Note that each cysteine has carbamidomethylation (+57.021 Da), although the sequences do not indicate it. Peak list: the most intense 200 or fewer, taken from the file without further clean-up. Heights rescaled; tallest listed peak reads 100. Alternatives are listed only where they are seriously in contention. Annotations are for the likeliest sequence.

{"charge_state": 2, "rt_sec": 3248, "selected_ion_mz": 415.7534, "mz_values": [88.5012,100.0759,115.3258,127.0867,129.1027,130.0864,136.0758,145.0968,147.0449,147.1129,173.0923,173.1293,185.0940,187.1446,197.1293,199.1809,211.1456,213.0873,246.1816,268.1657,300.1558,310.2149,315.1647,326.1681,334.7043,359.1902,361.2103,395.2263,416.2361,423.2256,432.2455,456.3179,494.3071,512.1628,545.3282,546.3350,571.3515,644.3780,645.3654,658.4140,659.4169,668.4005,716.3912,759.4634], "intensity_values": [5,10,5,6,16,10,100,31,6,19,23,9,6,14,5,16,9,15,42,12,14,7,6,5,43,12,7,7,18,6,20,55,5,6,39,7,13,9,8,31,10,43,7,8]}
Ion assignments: 147.1129 = y1 +K, 246.1816 = y2 +V, 361.2103 = y3 +D, 432.2455 = y4 +A, 545.3282 = y5 +L, 658.4140 = y6 +L, 759.4634 = y7 +T, 173.0923 = b2 +AT, 129.1027 = y1-H2O, 130.0864 = y1-NH3, 268.1657 = b3-H2O, 145.0968 = a2, 300.1558 = internal-LAD, 546.3350 = y5 13C, 659.4169 = y6 13C
Shortlist:
1. ATLLADVK (secure)
Modified residues: none; Elemental formula: C37H67N9O12; Monoisotopic mass: 829.4909 Da; Bond coverage: 7 of 7; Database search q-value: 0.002; From protein: Vitellogenin (RvY_01073-1, A0A1D1UL42); Species: Ramazzottius varieornatus; Residues whose order the peaks leave open: none

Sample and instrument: Organisms in this study: Ramazzottius varieornatus and Hypsibius exemplaris. Two tardigrade species with different desiccation tolerance were compared by proteomics of their isolated storage cells, aiming to identify protein differences that could explain the tolerance disparity. Storage cells were isolated from starved adult animals of each species. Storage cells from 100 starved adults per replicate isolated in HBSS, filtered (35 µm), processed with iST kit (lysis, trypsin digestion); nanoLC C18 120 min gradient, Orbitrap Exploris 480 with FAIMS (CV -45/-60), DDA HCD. Experimental condition: material: storage cells; treatment: starved 48 h. The proteins had been digested by trypsin. The instrument was Orbitrap Exploris 480, and the fragmentation method was HCD.